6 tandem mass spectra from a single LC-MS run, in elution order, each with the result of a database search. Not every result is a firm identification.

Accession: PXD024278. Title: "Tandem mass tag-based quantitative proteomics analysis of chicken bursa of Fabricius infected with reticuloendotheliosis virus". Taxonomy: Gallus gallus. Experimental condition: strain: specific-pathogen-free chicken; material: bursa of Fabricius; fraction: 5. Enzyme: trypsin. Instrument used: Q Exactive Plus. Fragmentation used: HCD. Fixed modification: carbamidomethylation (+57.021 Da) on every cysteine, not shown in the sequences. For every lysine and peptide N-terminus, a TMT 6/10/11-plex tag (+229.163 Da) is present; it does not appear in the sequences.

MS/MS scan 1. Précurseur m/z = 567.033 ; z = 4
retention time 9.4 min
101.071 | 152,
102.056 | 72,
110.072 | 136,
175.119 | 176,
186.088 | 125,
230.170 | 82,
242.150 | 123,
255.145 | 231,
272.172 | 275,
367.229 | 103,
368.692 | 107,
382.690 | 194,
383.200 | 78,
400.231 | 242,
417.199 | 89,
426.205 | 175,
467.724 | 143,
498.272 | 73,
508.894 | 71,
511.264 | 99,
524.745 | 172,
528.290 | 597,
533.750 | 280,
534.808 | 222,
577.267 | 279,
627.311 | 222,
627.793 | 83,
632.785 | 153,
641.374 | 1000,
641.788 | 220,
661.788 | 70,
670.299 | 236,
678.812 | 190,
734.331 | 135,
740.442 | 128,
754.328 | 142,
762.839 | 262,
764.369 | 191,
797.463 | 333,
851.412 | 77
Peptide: HMEHSTNSEGQGVLQQPR selected as M+1
Match probability: 99%
Next best: n/a
Protein match: Solute carrier family 15 member 4 (SLC15A4, A0A8V0ZFZ8); Organism: Gallus gallus
Peak identities: {"y1": 175.119, "y2": 272.172, "y3": 400.231, "y4": 528.290, "y5": 641.374, "y6": 740.442, "y7": 797.463, "b1": 367.229, "b2": 498.272, "b3": 627.311, "b4": 764.369, "b4^2+": 382.690, "b5^2+": 426.205, "b7^2+": 533.750, "b8^2+": 577.267, "b9^2+": 641.788, "b10^2+": 670.299, "b11^2+": 734.331, "b12^2+": 762.839, "b12^3+": 508.894, "y2-NH3": 255.145, "y3-NH3": 383.200, "y4-NH3": 511.264, "b5-H2O^2+": 417.199, "b6-H2O^2+": 467.724, "b7-H2O^2+": 524.745, "b9-H2O^2+": 632.785, "b10-NH3^2+": 661.788, "b12-NH3^2+": 754.328, "internal GQ": 186.088, "internal LQ": 242.150, "imm(Q)": 101.071, "imm(E)": 102.056, "imm(H)": 110.072, "intact tag": 230.170}

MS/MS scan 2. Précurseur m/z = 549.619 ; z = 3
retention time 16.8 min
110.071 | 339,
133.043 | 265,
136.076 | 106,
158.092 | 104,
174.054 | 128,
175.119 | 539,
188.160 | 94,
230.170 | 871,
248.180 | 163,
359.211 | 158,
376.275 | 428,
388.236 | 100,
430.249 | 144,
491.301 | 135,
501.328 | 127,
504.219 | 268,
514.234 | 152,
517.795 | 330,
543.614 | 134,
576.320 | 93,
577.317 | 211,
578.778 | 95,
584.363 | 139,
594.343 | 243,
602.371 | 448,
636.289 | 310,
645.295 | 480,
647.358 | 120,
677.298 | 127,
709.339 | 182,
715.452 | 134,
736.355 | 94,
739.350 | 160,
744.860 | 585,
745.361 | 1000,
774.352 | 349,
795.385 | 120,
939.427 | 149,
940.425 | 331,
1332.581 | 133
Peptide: STSAAVGAMEDK and a sodium ion in place of a proton (+21.982 Da), position not fixed by the fragments
Match probability: 40%
Next best: anything else, probability 60%
Peak identities: {"y1": 376.275, "y2": 491.301, "b4": 576.320, "b5": 647.358, "precursor-H2O^3+": 543.614, "intact tag": 230.170}

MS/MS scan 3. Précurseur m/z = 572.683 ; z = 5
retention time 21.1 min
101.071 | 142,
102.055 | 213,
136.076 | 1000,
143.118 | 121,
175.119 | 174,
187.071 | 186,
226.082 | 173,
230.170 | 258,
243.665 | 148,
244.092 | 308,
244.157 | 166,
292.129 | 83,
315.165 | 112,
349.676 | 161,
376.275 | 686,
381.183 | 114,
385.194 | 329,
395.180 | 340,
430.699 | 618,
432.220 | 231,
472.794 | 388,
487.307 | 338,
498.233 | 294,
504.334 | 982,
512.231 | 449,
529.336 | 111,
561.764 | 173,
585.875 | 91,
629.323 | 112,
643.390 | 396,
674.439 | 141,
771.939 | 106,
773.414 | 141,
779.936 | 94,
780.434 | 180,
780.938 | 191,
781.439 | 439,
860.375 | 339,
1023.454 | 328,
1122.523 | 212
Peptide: HFDCAYVYQNENEVGEGIQK selected as M+1
Match probability: 90%
Next best: n/a
Protein match: aldose reductase (AKR1B1, A0A8V0YJV4); Organism: Gallus gallus
Peak identities: {"y1": 376.275, "y2": 504.334, "y4": 674.439, "b3": 629.323, "b3^2+": 315.165, "b4^2+": 395.180, "b5^2+": 430.699, "b6": 1023.454, "b6^2+": 512.231, "b7": 1122.523, "b7^2+": 561.764, "y2-NH3": 487.307, "y2-NH3^2+": 244.157, "internal GE": 187.071, "internal NE-H2O": 226.082, "internal NE": 244.092, "internal YQ": 292.129, "imm(Q)": 101.071, "imm(E)": 102.055, "imm(Y)": 136.076, "intact tag": 230.170}

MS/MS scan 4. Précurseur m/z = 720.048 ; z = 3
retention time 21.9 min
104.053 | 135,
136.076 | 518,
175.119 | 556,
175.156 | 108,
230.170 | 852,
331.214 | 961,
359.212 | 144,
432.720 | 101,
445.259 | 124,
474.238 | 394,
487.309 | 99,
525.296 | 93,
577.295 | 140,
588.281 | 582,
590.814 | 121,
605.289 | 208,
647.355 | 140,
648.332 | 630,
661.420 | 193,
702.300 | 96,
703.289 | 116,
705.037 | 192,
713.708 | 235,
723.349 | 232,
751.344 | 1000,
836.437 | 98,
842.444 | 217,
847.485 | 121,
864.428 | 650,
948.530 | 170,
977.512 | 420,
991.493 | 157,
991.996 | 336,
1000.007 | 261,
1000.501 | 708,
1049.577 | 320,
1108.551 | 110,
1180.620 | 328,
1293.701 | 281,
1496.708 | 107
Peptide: EDNYILMTTADKER selected as M+1
Match probability: 99%
Next best: n/a
Protein match: Endoplasmic reticulum lectin (ERLEC1, A0A8V0YZ57); Organism: Gallus gallus
Peak identities: {"y1": 175.119, "y3": 661.420, "y3^2+": 331.214, "y5": 847.485, "y6": 948.530, "y7": 1049.577, "y7^2+": 525.296, "y8": 1180.620, "y8^2+": 590.814, "y9": 1293.701, "y9^2+": 647.355, "y12^2+": 842.444, "b1": 359.212, "b2": 474.238, "b3": 588.281, "b4": 751.344, "b5": 864.428, "b6": 977.512, "b7": 1108.551, "b11": 1496.708, "a4": 723.349, "a5": 836.437, "precursor-H2O^3+": 713.708, "internal KE": 487.309, "imm(M)": 104.053, "imm(Y)": 136.076, "intact tag": 230.170}

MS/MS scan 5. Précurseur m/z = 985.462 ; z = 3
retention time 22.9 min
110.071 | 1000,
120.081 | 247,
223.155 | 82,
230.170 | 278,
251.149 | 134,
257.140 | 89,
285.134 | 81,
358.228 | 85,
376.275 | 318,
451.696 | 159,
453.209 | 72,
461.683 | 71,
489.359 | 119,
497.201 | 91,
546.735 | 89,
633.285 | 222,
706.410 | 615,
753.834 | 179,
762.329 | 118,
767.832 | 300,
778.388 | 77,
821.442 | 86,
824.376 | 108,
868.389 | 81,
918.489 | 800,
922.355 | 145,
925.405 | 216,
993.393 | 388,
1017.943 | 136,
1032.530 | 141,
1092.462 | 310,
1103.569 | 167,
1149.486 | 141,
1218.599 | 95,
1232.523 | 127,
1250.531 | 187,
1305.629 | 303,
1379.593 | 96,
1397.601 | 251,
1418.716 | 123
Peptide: QCDECAVGTFHLSDANPDGCLK selected as M+2
Match probability: 99%
Next best: n/a
Peak identities: {"y1": 376.275, "y2": 489.359, "y4": 706.410, "y5": 821.442, "y6": 918.489, "y7": 1032.530, "y8": 1103.569, "y9": 1218.599, "y10": 1305.629, "y11": 1418.716, "y12^2+": 778.388, "b1": 358.228, "b3": 633.285, "b4": 762.329, "b5": 922.355, "b6": 993.393, "b7": 1092.462, "b8": 1149.486, "b9": 1250.531, "b10": 1397.601, "b11^2+": 767.832, "b12^2+": 824.376, "b14^2+": 925.405, "b16^2+": 1017.943, "b10-H2O": 1379.593, "internal HL-CO": 223.155, "internal HL": 251.149, "internal FH-CO": 257.140, "internal FH": 285.134, "internal HLSD": 453.209, "imm(H)": 110.071, "imm(F)": 120.081, "intact tag": 230.170}

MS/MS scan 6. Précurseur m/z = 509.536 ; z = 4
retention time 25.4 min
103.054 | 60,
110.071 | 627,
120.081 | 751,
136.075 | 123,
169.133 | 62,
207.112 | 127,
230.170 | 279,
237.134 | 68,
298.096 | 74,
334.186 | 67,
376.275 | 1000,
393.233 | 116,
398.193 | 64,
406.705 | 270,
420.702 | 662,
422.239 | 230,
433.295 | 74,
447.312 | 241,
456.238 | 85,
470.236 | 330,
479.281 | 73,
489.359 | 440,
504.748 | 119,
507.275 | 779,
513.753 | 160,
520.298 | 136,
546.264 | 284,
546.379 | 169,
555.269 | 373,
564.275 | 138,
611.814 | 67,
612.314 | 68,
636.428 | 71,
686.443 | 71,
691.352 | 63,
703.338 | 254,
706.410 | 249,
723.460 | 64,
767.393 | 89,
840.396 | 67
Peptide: GACANHVSTIASFLK selected as M+1
Match probability: 99%
Next best: n/a
Protein match: Drebrin like (DBNL, A0A8V0Z2V6); Organism: Gallus gallus
Peak identities: {"y1": 376.275, "y2": 489.359, "y3": 636.428, "y4": 723.460, "b5": 703.338, "b6": 840.396, "b6^2+": 420.702, "b7^2+": 470.236, "b8^2+": 513.753, "b9^2+": 564.275, "b8-H2O^2+": 504.748, "b9-H2O^2+": 555.269, "b10-H2O^2+": 611.814, "internal HV": 237.134, "imm(H)": 110.071, "imm(F)": 120.081, "intact tag": 230.170, "b10-H2O^2+ M+1": 612.314}